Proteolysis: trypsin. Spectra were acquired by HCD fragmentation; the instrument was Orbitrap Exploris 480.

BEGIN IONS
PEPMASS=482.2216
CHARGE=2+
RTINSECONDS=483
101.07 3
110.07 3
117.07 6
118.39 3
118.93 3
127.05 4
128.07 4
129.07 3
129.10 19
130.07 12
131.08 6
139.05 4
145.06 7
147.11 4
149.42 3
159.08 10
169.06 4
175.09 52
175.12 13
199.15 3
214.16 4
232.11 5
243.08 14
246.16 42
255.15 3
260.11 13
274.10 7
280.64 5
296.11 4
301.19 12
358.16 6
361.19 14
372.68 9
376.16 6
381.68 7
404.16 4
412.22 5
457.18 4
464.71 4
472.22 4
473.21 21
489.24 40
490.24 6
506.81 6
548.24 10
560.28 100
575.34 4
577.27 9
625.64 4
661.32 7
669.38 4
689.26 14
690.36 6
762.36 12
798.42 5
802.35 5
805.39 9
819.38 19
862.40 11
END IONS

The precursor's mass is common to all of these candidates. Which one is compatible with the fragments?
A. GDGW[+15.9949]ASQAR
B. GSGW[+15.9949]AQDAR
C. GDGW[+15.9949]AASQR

GSGW[+15.9949]AQDAR, choice B.

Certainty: probable, 90%
Peak identities: 560.28 (y5), 246.16 (y2), 489.24 (y4), 473.21 (p-H2O++), 819.38 (y7), 361.19 (y3), 175.12 (y1), 260.11 (int(GW[+15.9949])), 762.36 (y6), 372.68 (y6-H2O++), 145.06 (b2), 381.68 (y6++), 117.07 (a2), 376.16 (a4), 232.11 (int(GW[+15.9949]-CO)), 280.64 (y5++), 802.35 (y7-NH3), 404.16 (b4), 127.05 (b2-H2O), 472.22 (y4-NH3), 457.18 (b5-H2O), 101.07 (imm Q)